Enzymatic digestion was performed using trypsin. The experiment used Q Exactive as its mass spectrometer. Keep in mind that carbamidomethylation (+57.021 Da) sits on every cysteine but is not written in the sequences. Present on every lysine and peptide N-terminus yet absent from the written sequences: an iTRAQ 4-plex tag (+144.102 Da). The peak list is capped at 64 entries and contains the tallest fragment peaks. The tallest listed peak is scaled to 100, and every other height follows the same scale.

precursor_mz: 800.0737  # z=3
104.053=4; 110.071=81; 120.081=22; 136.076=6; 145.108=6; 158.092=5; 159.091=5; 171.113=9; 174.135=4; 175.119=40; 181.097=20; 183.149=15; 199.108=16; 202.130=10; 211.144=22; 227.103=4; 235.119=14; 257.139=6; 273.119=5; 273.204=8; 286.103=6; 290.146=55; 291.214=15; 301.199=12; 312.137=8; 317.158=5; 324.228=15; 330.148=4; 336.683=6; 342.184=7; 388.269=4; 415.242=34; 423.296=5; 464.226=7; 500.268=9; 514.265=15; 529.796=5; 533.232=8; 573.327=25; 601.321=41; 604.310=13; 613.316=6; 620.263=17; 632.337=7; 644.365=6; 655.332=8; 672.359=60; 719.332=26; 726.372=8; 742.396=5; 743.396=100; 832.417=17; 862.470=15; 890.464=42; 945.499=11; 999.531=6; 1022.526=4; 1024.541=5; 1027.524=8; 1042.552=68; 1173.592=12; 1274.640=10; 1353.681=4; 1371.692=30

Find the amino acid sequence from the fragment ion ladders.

The neutral mass is 2397.199 Da for the 3+ precursor at m/z 800.0737.

y ions in order from the C-terminus, measured from water plus a proton (19.018):
y1 175.119: +156.101 = R
y2 290.146: +115.027 = D
y? 533.232: +243.086 = perhaps D + Q, or E + N, or G + W (order unknown)
y? 620.263: +87.031 = S
y? 719.332: +99.069 = V
y? 832.417: +113.085 = L/I
y? 945.499: +113.082 = L/I
y? 1042.552: +97.053 = P
y? 1173.592: +131.040 = M
y? 1274.640: +101.048 = T
y? 1371.692: +97.052 = P
Step from the final y ion to the whole peptide (MH+): 1026.51 = residues not identified by this step

b series (read from the N-terminus; start 1.007, a proton):
b1 202.130: +201.123 = G with the terminal +144.10
b2 301.199: +99.069 = V
b3 415.242: +114.043 = N
b4 601.321: +186.079 = W
b5 672.359: +71.038 = A
b6 743.396: +71.037 = A
b7 890.464: +147.068 = F
b8 1027.524: +137.060 = H

Reading, N- to C-terminus: GVNWAAFHPTMPLLVS{243.086}DR (unresolved stretches are given as masses). Each L may be isoleucine.

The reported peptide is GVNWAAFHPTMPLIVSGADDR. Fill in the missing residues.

GAD accounts for the 243.086 gap (calc. 243.086).
Total: 2397.202 Da calculated, 2397.199 Da from the precursor.

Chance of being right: 0.99
Peak identities:
y1: 175.119
y2: 290.146
y5: 533.232
y6: 620.263
y7: 719.332
y8: 832.417
y9: 945.499
y10: 1042.552
y11: 1173.592
y12: 1274.640
y13: 1371.692
b1: 202.130
b2: 301.199
b3: 415.242
b4: 601.321
b5: 672.359
b6: 743.396
b7: 890.464
b8: 1027.524
b8++: 514.265
b10++: 613.316
y1-NH3: 158.092
y2-NH3: 273.119
y10-H2O: 1024.541
y13-H2O: 1353.681
b5-NH3: 655.332
b6-NH3: 726.372
b10-H2O++: 604.310
a1: 174.135
a2: 273.204
a4: 573.327
a5: 644.365
a7: 862.470
a8: 999.531
int PT-CO: 171.113
int PT-H2O: 181.097
int PL-CO: 183.149
int PT: 199.108
int PL: 211.144
int HP: 235.119
int PTM-H2O: 312.137
int PLI: 324.228
int PTM: 330.148
int MPL: 342.184
int PLIV: 423.296
imm M: 104.053
imm H: 110.071
imm F: 120.081
imm W: 159.091
tag ion: 145.108